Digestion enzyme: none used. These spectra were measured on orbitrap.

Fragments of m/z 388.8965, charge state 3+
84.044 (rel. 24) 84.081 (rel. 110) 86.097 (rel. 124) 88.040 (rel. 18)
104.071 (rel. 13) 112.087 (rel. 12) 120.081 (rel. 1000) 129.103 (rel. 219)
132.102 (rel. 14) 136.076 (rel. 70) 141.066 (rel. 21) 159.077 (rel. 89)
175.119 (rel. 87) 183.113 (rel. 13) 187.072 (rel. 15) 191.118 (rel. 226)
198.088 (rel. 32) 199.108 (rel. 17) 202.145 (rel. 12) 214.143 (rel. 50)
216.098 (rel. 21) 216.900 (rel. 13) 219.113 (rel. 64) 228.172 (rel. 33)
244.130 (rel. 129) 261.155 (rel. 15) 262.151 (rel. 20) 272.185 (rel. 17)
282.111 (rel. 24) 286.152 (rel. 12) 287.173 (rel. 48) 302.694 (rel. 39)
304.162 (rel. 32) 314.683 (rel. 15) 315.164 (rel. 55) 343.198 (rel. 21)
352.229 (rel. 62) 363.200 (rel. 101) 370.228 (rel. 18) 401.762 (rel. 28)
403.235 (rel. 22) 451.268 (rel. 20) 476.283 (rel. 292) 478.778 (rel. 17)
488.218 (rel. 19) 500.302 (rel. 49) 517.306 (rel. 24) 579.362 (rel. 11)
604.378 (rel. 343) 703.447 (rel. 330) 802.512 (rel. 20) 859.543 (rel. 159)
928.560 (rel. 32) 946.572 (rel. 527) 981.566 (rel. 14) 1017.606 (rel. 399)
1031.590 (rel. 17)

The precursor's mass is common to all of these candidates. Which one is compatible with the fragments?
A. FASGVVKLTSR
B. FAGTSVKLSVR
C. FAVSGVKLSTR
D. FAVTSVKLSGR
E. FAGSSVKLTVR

FASGVVKLTSR, labeled A.

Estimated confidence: near certain
Peaks accounted for:
m/z 175.119: y1
m/z 262.151: y2
m/z 363.200: y3
m/z 476.283: y4
m/z 604.378: y5
m/z 302.694: y5^2
m/z 703.447: y6
m/z 352.229: y6^2
m/z 802.512: y7
m/z 401.762: y7^2
m/z 859.543: y8
m/z 946.572: y9
m/z 1017.606: y10
m/z 219.113: b2
m/z 928.560: y9-18
m/z 500.302: y10-18^2
m/z 191.118: a2
m/z 141.066: int AS-18
m/z 159.077: int AS
m/z 198.088: int ASG-18
m/z 216.098: int ASG
m/z 228.172: int VK
m/z 244.130: int SGV
m/z 315.164: int ASGV
m/z 343.198: int SGVV
m/z 84.081: immonium K-17
m/z 86.097: immonium L/I
m/z 112.087: immonium R-17
m/z 120.081: immonium F